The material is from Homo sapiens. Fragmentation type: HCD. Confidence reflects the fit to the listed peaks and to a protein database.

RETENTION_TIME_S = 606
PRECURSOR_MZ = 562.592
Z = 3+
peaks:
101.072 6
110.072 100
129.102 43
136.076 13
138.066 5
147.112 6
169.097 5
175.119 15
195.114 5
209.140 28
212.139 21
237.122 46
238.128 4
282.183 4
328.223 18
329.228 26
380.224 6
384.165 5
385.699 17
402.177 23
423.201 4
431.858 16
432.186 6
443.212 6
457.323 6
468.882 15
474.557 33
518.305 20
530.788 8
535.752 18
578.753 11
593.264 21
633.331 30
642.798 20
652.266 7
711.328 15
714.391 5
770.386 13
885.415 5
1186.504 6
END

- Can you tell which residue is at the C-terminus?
  K = lysine.

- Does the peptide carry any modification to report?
  No modifications to list.

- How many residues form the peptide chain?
  Peptide length = 14 residues.

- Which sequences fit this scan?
  TYHVDANDHDQSRK (confidence 0.99)

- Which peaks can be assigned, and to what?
  110.072 is immonium H | 237.122 is a2 | 129.102 is y1-18 | 474.557 is y12^3 | 633.331 is y5 | 402.177 is b3 | 593.264 is y10^2 | 642.798 is y11^2 | 518.305 is y4 | 535.752 is y9^2 | 385.699 is y6^2 | 711.328 is y12^2 | 770.386 is y6 | 136.076 is immonium Y | 443.212 is y7^2 | 147.112 is y1 | 101.072 is immonium Q | 885.415 is y7 | 384.165 is b3-18 | 238.128 is a2 13C | 423.201 is int(HVDA)